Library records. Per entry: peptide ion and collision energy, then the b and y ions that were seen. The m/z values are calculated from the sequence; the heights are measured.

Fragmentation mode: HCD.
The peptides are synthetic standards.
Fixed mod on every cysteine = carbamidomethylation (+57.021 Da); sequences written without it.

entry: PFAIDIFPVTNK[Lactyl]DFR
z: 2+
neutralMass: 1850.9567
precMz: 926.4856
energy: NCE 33
175.119|70 y1
245.128|430 b2
316.166|605 b3
322.187|293 y2
429.250|113 b4
437.214|18 y3
544.277|368 b5
637.330|29 y4
657.361|52 b6
751.373|33 y5
852.421|69 y6
951.489|35 y7
1048.542|999 y8
1195.611|616 y9
1308.695|260 y10
1423.722|390 y11
1536.806|112 y12
1607.843|121 y13
1754.911|33 y14

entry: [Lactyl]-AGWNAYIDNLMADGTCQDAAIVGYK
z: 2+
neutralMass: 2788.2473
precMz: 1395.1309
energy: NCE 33
147.113|535 y1
367.198|999 y3
466.266|883 y4
579.350|613 y5
650.387|254 y6
721.424|429 y7
836.451|345 y8

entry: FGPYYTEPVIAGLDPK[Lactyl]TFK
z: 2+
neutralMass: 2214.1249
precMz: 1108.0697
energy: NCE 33
147.113|82 y1
205.097|15 b2
294.181|36 y2
302.150|66 b3
395.229|83 y3
465.213|49 b4
595.345|40 y4
628.277|38 b5
692.398|999 y5
729.324|14 b6
807.425|109 y6
858.367|28 b7
920.509|25 y7
977.530|139 y8
1048.567|130 y9
1161.651|72 y10
1260.720|22 y11
1357.773|363 y12
1486.815|58 y13
1587.863|82 y14
1750.926|21 y15

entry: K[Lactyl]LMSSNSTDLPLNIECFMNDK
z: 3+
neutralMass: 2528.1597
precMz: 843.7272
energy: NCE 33
147.113|518 y1
262.140|351 y2
314.207|756 b2
376.183|535 y3
445.248|676 b3
507.223|441 y4
532.280|175 b4
623.803|144 b11^2
654.292|539 y5
733.355|297 b6
820.387|286 b7
1036.462|999 b9
1149.546|348 b10

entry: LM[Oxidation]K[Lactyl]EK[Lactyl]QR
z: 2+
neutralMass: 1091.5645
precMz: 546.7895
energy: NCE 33
175.119|281 y1
261.127|153 b2
303.178|147 y2
416.730|65 y5^2
461.243|64 b3
490.247|181 y6^2
503.294|256 y3
590.285|27 b4
632.336|411 y4
832.452|999 y5
979.488|116 y6

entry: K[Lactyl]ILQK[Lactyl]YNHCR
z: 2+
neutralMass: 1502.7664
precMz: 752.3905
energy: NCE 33
175.119|260 y1
314.207|999 b2
427.292|399 b3
555.350|170 b4
1169.631|102 b8

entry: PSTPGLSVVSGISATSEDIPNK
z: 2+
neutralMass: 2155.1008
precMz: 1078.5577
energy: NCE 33
147.113|120 y1
185.092|84 b2
261.156|220 y2
286.140|73 b3
358.208|999 y3
440.214|68 b5
471.293|191 y4
553.298|69 b6
586.320|64 y5
802.394|75 y7
903.442|83 y8
935.991|86 y19^2
1061.511|323 y10
1231.616|176 y12
1318.649|324 y13
1417.717|314 y14
1516.785|80 y15
1603.817|155 y16
1685.823|62 b18

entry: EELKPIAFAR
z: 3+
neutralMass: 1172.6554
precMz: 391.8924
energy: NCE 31
175.119|293 y1
232.634|18 y4^2
246.156|440 y2
259.092|26 b2
299.166|13 b5^2
337.703|139 y6^2
372.177|10 b3
393.224|905 y3
401.750|126 y7^2
458.292|25 y8^2
464.262|999 y4
500.271|20 b4
500.279|20 b9^2
522.814|4 y9^2
577.346|131 y5
597.324|13 b5
674.398|364 y6
781.445|12 b7
802.493|4 y7

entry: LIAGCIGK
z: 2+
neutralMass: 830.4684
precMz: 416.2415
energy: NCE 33
147.113|382 y1
204.134|416 y2
227.175|135 b2
317.218|281 y3
477.249|120 y4
534.270|229 y5
605.308|999 y6
718.392|132 y7

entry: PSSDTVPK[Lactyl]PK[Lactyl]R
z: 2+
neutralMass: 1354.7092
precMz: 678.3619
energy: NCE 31
175.119|543 y1
185.092|199 b2
375.235|11 y2
387.151|122 b4
472.288|170 y3
488.199|230 b5
587.267|117 b6
629.836|107 y10^2
672.404|10 y4
684.320|8 b7
769.457|999 y5
868.525|76 y6
884.436|21 b8
969.573|79 y7
1084.600|13 y8
1171.632|140 y9
1258.664|111 y10

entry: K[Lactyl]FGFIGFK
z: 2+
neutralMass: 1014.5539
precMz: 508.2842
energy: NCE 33
147.113|269 y1
294.181|160 y2
348.192|129 b2
351.203|513 y3
405.213|187 b3
464.287|211 y4
552.282|43 b4
611.355|84 y5
668.377|999 y6
815.445|641 y7

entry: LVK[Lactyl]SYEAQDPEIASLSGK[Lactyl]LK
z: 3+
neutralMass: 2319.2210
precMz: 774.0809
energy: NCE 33
147.113|342 y1
213.160|110 b2
260.197|182 y2
413.276|396 b3
432.229|224 b7^2
460.313|75 y3
500.308|120 b4
517.334|212 y4
604.366|795 y5
607.853|175 y11^2
663.371|74 b5
717.451|260 y6
723.362|136 b12^2
792.414|197 b6
804.483|779 y7
863.451|134 b7
875.520|999 y8
988.604|391 y9
991.509|142 b8
1106.536|298 b9
1117.646|133 y10
1214.699|428 y11
1332.632|196 b11